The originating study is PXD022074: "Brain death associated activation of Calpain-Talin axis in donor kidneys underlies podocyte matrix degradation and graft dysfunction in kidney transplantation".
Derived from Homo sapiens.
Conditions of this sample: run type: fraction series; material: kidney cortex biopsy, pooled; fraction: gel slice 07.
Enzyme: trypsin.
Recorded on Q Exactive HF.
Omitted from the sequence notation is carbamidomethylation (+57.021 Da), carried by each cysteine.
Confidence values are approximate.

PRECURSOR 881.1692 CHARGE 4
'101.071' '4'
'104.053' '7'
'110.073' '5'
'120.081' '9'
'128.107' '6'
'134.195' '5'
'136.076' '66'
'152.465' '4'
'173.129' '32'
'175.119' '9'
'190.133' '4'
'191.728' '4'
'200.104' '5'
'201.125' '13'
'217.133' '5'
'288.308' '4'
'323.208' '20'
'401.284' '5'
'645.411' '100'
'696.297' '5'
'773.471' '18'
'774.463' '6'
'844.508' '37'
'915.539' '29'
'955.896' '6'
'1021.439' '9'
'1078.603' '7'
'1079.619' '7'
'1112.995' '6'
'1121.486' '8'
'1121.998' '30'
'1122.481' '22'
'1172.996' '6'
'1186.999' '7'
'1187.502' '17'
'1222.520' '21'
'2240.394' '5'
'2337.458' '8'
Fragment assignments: 101.071 immonium Q, 104.053 immonium M, 110.073 immonium H, 120.081 immonium F, 136.076 immonium Y, 173.129 a2, 175.119 y1, 200.104 internal AQ, 201.125 b2, 323.208 y5^2, 401.284 y3, 645.411 y5, 773.471 y6, 844.508 y7, 915.539 y8, 1078.603 y9, 1112.995 b19-NH3^2, 1121.486 b19^2, 1186.999 b20^2, 1187.502 b20^2 isotope, 1222.520 b21^2
Candidate peptides:
  VTMDDFLTAHHEMGHIQYDMAYAAQPFLLR	probable
PTMs: none
Elemental formula: C158H233N41O45S3
Mass error: +3.1 ppm
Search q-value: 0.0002
From protein: Angiotensin-converting enzyme 2 (ACE2, Q9BYF1)
Residues: 364-393
Taxon: Homo sapiens
Neutral mass: 3520.648 Da